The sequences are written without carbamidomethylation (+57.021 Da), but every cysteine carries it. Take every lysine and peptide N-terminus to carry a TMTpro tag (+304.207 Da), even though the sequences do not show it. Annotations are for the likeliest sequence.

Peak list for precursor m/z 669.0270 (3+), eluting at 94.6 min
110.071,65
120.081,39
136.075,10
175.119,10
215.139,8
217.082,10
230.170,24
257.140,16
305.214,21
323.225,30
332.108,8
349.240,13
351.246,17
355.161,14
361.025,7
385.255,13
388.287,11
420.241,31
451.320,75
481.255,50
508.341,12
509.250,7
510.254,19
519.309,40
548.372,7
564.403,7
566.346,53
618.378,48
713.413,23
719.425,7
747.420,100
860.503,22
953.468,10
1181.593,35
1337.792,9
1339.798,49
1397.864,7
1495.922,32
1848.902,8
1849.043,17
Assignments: {"451.32": "y1", "566.35": "y2", "713.41": "y3", "420.24": "b1", "519.31": "b2", "618.38": "b3", "747.42": "b4", "860.50": "b5", "719.43": "a4", "215.14": "internal LT", "217.08": "internal TD", "332.11": "internal TDD", "120.08": "F immonium", "305.21": "tag ion"}
Suggested sequence: DVVELTDDTFDK 99%
Modified residues: only the fixed ones | Formula: C76[13C]14H143N15[15N]4O31 | Monoisotopic mass: 2004.0548 Da | Mass error: +2.2 ppm | Intensity explained: 49% | Cleavages seen: 8 of 11 | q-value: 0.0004 | Measured neutral mass: 2004.059 Da

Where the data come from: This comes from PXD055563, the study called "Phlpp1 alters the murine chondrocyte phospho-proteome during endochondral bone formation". The sample is from Mus musculus. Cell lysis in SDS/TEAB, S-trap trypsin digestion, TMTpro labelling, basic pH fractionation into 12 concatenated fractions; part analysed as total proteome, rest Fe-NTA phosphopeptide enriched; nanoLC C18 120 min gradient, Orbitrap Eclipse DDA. Conditions of this sample: material: chondrocytes; extract: total protein (unenriched); fraction: 04. The proteins had been digested by trypsin.